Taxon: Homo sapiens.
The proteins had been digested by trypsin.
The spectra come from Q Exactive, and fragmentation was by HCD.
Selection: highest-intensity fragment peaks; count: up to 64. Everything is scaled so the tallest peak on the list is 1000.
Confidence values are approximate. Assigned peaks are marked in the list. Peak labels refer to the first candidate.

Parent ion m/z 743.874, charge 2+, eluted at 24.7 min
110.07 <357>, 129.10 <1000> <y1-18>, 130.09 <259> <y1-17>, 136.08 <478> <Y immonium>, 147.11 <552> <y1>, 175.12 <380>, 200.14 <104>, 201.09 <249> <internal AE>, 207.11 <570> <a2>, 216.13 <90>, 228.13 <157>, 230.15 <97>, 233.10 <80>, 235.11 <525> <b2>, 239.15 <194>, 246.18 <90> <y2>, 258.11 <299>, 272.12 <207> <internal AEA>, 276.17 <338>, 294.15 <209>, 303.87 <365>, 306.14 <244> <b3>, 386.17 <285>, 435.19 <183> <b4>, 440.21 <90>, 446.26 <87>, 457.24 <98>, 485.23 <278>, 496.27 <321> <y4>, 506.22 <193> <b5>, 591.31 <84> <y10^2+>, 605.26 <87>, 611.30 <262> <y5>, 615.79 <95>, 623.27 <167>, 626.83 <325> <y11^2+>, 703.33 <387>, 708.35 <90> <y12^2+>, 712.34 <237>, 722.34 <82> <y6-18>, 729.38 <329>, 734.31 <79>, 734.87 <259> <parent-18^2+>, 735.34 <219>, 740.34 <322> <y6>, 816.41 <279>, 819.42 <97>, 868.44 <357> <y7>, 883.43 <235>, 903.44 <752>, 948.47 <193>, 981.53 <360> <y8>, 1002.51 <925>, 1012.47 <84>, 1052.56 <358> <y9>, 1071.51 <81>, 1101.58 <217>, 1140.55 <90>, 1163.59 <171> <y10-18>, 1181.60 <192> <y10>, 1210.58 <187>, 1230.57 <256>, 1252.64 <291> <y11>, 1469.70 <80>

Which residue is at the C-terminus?
The residue is lysine (K).

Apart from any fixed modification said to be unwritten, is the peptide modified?
Yes. What should be reported: deamidation on N9.

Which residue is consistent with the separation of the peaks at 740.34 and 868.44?
The difference is 128.10, which corresponds to lysine (K), residue mass 128.09.

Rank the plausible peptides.
  AYAEALKEN(deam)SYVK - confident

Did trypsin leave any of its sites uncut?
n = 1; after K7.